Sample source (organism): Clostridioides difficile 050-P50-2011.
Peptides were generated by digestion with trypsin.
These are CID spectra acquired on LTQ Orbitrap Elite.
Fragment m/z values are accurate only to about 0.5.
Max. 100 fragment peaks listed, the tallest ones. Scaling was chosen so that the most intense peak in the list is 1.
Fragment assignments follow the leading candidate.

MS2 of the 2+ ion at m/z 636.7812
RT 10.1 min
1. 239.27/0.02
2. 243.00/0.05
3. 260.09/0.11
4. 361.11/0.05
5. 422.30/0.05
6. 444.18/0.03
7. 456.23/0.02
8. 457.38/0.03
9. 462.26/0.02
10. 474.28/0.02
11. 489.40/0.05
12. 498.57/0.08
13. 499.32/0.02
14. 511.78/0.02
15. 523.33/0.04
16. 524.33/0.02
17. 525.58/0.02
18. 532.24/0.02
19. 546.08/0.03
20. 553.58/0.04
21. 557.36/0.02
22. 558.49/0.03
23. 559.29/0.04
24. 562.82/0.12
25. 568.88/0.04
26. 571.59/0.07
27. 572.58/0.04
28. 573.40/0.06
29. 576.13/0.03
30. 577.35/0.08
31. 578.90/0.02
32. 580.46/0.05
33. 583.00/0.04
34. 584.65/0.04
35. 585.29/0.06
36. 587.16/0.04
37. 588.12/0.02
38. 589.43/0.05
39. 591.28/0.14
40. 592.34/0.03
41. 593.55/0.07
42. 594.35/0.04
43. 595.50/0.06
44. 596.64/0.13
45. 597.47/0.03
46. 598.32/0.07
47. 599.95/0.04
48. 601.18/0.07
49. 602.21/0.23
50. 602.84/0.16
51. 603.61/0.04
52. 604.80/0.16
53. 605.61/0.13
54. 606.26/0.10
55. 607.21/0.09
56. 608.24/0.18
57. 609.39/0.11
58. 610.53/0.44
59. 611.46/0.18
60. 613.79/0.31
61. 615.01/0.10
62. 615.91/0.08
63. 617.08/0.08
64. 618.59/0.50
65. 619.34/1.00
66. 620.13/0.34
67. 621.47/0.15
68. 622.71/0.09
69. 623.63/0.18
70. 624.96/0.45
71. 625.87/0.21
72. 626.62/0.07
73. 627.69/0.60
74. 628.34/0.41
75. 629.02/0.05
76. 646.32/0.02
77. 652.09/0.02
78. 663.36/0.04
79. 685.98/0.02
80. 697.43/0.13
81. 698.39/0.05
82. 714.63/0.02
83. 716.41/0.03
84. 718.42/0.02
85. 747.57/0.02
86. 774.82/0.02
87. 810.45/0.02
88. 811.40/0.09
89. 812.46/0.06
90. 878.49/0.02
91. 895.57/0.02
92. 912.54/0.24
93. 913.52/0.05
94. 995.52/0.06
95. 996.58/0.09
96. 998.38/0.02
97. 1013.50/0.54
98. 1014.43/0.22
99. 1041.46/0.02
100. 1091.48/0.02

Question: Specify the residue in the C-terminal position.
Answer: Lysine, written K.

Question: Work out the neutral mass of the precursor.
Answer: First m/z − 1.00728, then × 2: 1271.548 Da.

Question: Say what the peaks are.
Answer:
260.09  b2
361.11  b3
422.30  y3
444.18  b4-18
462.26  b4
523.33  y4
524.33  y4 iso1
559.29  b5-17
610.53  y5
611.46  y5 iso1
627.69  precursor-18^2+
663.36  b6
697.43  y6
698.39  y6 iso1
811.40  y7
812.46  y7 iso1
912.54  y8
913.52  y8 iso1
995.52  y9-18
996.58  y9-17
1013.50  y9
1014.43  y9 iso1

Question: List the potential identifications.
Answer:
1) MQTTNSSTM(ox)QK	99%

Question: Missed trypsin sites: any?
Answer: Zero missed sites.

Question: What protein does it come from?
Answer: Xanthine/uracil/thiamine/ascorbate permease family protein (pbuG, A0AB74R0W3), residues 1 to 11; number of other genes with the same peptide: 1.

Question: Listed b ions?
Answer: b2, b3, b4 and b6.